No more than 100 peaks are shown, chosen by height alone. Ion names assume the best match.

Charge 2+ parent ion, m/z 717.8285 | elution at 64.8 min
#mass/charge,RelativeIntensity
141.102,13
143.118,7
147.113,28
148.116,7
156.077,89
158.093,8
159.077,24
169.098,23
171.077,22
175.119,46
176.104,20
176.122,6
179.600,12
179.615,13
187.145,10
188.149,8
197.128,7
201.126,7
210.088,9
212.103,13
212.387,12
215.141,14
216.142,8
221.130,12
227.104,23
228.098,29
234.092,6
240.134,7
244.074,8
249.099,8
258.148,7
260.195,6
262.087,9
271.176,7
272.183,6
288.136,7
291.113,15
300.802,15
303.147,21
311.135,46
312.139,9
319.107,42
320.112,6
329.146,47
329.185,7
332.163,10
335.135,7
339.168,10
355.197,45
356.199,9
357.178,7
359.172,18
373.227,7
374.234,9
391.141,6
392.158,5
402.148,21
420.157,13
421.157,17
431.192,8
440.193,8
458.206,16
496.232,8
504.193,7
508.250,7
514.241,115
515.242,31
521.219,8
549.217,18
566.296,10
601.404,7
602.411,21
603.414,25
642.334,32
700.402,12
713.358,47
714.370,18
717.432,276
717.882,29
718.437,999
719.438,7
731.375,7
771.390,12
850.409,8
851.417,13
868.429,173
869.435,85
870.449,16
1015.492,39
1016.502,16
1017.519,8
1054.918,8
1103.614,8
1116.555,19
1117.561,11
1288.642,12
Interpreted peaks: 156.077 y1, 303.147 y2, 514.241 y4, 642.334 y5, 771.390 y6, 868.429 y7, 1015.492 y8, 508.250 y8^2, 1116.555 y9, 159.077 b2, 319.107 b3, 420.157 b4, 496.232 y4-18, 850.409 y7-18, 851.417 y7-17, 402.148 b4-18, 549.217 b5-18, 291.113 a3, 392.158 a4, 212.103 int(PN), 227.104 int(PE), 234.092 int(C[+57.0215]T-28), 244.074 int(C[+57.0215]T-18), 262.087 int(C[+57.0215]T), 355.197 int(PEK), 359.172 int(PNF), 566.296 int(PEKPN), 713.358 int(PEKPNF), 320.112 b3+i, 356.199 int(PEK)+i, 515.242 y4+i, 869.435 y7+i, 1016.502 y8+i, 1117.561 y9+i
Proposed sequence: TGC[+57.0215]TFPEKPNFH
How sure: almost certain
Modified residues: carbamidomethylation on C3
Chemical formula: C64H91N17O19S
Calculated monoisotopic mass: 1433.6398 Da
Mass error: +1.9 ppm
Backbone bonds with an ion: 9 of 11
Protein: Adenosine kinase (Adk, A0A0G2K6X9)
Precursor neutral mass: 1433.642 Da
Order not fixed by the main ion series: T1-G2, P9-N10

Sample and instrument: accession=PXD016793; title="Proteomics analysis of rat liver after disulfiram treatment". The sample was prepared from Rattus norvegicus. Conditions of this sample: strain: Sprague-Dawley; material: liver; treatment: disulfiram; dose: 100 mg/kg body weight; medium: standard diet; time: 12 weeks. The enzyme used for digestion was trypsin. Tandem mass spectra were obtained on Q Exactive by means of HCD fragmentation.